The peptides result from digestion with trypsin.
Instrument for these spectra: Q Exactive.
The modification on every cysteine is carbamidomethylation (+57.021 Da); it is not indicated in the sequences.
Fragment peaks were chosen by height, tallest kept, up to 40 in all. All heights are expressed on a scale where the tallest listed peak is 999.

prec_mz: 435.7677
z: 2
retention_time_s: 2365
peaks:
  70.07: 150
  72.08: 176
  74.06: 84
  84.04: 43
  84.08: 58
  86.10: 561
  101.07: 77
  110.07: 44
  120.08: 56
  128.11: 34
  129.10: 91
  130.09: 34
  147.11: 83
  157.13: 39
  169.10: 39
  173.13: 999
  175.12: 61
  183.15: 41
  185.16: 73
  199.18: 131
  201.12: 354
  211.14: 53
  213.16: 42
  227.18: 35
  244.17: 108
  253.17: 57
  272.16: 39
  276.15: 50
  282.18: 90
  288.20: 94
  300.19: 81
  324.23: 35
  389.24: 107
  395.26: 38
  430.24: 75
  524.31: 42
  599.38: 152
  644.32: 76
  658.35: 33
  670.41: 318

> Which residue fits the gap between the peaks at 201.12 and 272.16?
For a gap of 71.04, the match is alanine (A), with residue mass 71.04.

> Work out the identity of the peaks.
a2 = 173.13, imm(L/I) = 86.10, b2 = 201.12, y6 = 670.41, imm(V) = 72.08, y5 = 599.38, imm(P) = 70.07, internal-II-28 = 199.18, a3 = 244.17, y3 = 389.24, y1-18 = 129.10, internal-API = 282.18, a1 = 74.06, y1 = 147.11, y5^2 = 300.19, imm(K-17) = 84.08, internal-PI = 211.14, y2 = 276.15, imm(E-18) = 84.04, internal-PI-28 = 183.15, internal-AP = 169.10, b3 = 272.16, internal-APII = 395.26, internal-PII = 324.23, internal-II = 227.18, y1-17 = 130.09

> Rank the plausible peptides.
{"TVAPIIEK": "secure"}

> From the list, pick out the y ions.
y1, y2, y3, y5 and y6.

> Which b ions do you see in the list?
b2 and b3.

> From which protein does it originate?
Urea ABC transporter substrate-binding protein (F7D13_12120, A0ABX6EK52, Methylocystis rosea), residues 135 to 142; it is shared, with other genes numbering 1.

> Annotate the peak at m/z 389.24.
The identity of the m/z 389.24 peak is y3: the last 3 residues (IEK), charge 1+.